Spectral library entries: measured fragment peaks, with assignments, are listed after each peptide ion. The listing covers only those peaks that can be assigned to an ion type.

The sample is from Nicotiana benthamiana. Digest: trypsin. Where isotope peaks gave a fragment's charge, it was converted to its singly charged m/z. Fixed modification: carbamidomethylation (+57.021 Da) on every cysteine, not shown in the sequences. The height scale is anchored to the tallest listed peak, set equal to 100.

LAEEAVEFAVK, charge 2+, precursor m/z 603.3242
102.055(23) (immonium E)
120.081(63) (immonium F)
129.102(59) (y1-H2O)
130.086(23) (y1-NH3)
147.113(55) (y1)
157.133(90) (a2)
185.128(100) (b2)
593.330(34) (y5)
692.395(37) (y6)
763.434(50) (y7)
892.475(47) (y8)
1021.519(91) (y9)
1092.557(54) (y10)
ID confidence: 99%

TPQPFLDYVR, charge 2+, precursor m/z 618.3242
101.071(25) (immonium Q)
120.081(7) (immonium F)
171.113(11) (a2)
175.119(4) (y1)
181.097(3) (b2-H2O)
198.124(3) (internal-PQ-CO)
199.108(8) (b2)
226.119(12) (internal-PQ)
263.139(28) (internal-YV)
274.187(1) (y2)
309.156(2) (b3-H2O)
327.165(6) (b3)
392.182(2) (internal-LDY)
437.251(9) (y3)
552.277(9) (y4)
665.361(7) (y5)
812.429(10) (y6)
909.482(100) (y7)
1019.530(24) (y8-H2O)
1020.514(7) (y8-NH3)
1037.541(12) (y8)
1117.568(3) (y9-NH3)
1134.593(6) (y9)
ID confidence: 99%

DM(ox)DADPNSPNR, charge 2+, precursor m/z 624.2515
175.119(1) (y1)
199.071(9) (b2-CH4SO)
212.103(1) (internal-PN)
263.069(22) (b2)
299.134(2) (internal-PNS)
302.099(2) (internal-DAD)
314.099(4) (b3-CH4SO)
334.107(2) (internal-M(ox)DA)
342.675(2) (y6²⁺)
360.086(3) (b3-H2O)
378.096(20) (b3)
385.135(1) (b4-CH4SO)
386.214(13) (y3)
421.137(2) (a4)
449.133(7) (b4)
473.247(6) (y4)
500.162(4) (b5-CH4SO)
546.149(2) (b5-H2O)
564.160(6) (b5)
587.289(2) (y5)
667.319(5) (y6-NH3)
684.341(100) (y6)
799.368(23) (y7)
870.405(12) (y8)
985.433(32) (y9)
ID confidence: 99%